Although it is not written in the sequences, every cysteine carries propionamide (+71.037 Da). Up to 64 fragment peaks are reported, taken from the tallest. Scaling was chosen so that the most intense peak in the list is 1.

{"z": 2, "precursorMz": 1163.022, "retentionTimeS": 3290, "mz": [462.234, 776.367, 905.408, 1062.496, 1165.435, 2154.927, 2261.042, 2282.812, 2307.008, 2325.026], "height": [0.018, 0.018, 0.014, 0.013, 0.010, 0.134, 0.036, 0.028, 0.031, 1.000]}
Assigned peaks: 462.234 y4, 776.367 y6, 905.408 y7, 1062.496 b11, 2154.927 y19, 2325.026 p
Best match: GLPSSASDM(ox)SLQTEEQWEASR - 0.90
Mods: oxidation on M9; Elemental formula: C95H149N27O39S; Theoretical neutral mass: 2324.0227 Da; Cleavages seen: 5 of 20; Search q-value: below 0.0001; Species: Homo sapiens; Measured neutral mass: 2324.029 Da

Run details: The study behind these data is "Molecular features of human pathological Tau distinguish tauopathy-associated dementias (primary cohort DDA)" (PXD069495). The origin of the sample is Homo sapiens. Enzyme: trypsin. Mass spectrometer: timsTOF Pro.